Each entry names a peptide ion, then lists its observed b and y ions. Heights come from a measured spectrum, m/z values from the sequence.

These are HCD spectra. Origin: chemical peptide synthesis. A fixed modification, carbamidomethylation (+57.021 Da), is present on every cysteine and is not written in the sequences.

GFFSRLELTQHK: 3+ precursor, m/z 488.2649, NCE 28
147.1128 2 y1
205.0972 8 b2
284.1717 2 y2
313.6847 1 y5++
512.7985 2 y8++
513.2780 4 y4
556.3146 23 y9++
626.3621 3 y5
629.8488 100 y10++
837.4254 2 b7

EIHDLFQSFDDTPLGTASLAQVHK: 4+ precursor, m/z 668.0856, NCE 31
147.1128 8 y1
243.1339 3 b2
284.1717 21 y2
285.1678 3 y8+++
291.6715 2 y5++
348.2136 2 y6++
378.1898 4 b6++
380.1928 8 b3
383.2401 8 y3
391.7296 4 y7++
407.9032 10 y12+++
427.2481 3 y8++
441.5858 1 y13+++
442.2191 5 b7++
477.7720 2 y9++
485.7351 5 b8++
495.2198 22 b4
506.2827 12 y10++
511.2987 9 y4
559.2693 2 b9++
562.8248 6 y11++
567.2932 1 y16+++
582.3358 26 y5
608.3038 39 b5
611.3511 100 y12++
661.8750 19 y13++
695.4199 10 y6
719.3884 8 y14++
724.8201 1 b12++
755.3723 34 b6
776.9019 17 y15++
782.4519 23 y7
850.4361 5 y16++
853.4890 18 y8
883.4308 14 b7
893.9521 6 y17++
954.5367 10 y9
970.4629 12 b8
1011.5582 33 y10
1124.6422 7 y11
1221.6949 19 y12

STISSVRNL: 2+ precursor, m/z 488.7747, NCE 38
132.1019 2 y1
189.0870 14 b2
246.1448 2 y2
302.1711 1 b3
402.2459 5 y3
501.3144 6 y4
588.3464 24 y5
675.3784 100 y6
788.4625 32 y7

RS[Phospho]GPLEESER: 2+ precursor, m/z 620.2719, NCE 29
175.1190 63 y1
304.1616 7 y2
324.1068 71 b2
391.1936 34 y3
520.2361 32 y4
591.2650 14 b5
649.2787 10 y5
720.3076 27 b6
849.3502 26 b7
859.4156 26 y7
916.4371 100 y8
1065.4248 29 b9
1083.4354 11 y9

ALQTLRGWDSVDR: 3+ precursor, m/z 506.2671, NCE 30
175.1190 14 y1
185.1284 15 b2
290.1459 3 y2
313.1870 1 b3
389.2143 1 y3
476.2463 17 y4
495.7412 4 y8++
552.2833 11 y9++
591.2733 6 y5
602.8071 53 y10++
666.8364 100 y11++
723.3784 6 y12++
834.3741 5 y7

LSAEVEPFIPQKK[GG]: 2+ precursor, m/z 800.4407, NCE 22
201.1234 3 b2
261.1557 7 y1
389.2507 7 y2
401.2031 11 b4
486.2873 3 y7++
500.2715 16 b5
614.3621 100 y4
629.3141 32 b6
664.8641 3 y10++
700.3826 11 y11++
727.4461 8 y5
743.8986 9 y12++
873.4352 6 b8
971.5673 94 y7
986.5193 48 b9
1083.5721 2 b10
1100.6099 33 y8
1199.6783 13 y9
1211.6306 2 b11
1339.7256 2 b12

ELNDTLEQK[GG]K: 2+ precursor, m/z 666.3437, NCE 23
147.1128 31 y1
243.1339 30 b2
357.1768 11 b3
389.2507 21 y2
472.2038 13 b4
517.3093 34 y3
545.2804 100 y8++
573.2515 20 b5
601.8224 24 y9++
646.3519 73 y4
686.3356 11 b6
759.4359 46 y5
860.4836 54 y6
943.4367 13 b8
975.5106 44 y7
1089.5535 75 y8
1185.5746 15 b9

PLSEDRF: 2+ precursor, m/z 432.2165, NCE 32
166.0863 55 y1
211.1441 12 b2
322.1874 17 y2
349.6770 3 b6++
437.2143 16 y3
566.2569 9 y4
653.2889 100 y5
766.3730 59 y6

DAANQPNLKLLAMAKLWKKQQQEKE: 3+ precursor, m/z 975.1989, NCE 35
148.0604 3 y1
187.0713 100 b2
258.1085 58 b3
276.1554 33 y2
372.1514 58 b4
405.1980 8 y3
500.2100 34 b5
523.2855 3 y8++
533.2566 9 y4
616.3251 2 y9++
661.3151 8 y5
672.8671 6 y10++
736.9146 6 y11++
789.3737 10 y6
824.3897 5 b8
837.9534 4 y13++
846.9769 5 b16++
873.4720 5 y14++
917.4687 24 y7
930.0140 6 y15++
986.5560 11 y16++
1045.5636 15 y8
1050.6035 7 y17++
1065.5687 4 b10
1107.1455 4 y18++
1178.6528 2 b11
1212.6934 35 y20++
1231.6429 17 y9
1249.6899 3 b12
1260.1993 3 b22++
1333.7441 3 y22++
1344.7271 8 y10
1472.8220 3 y11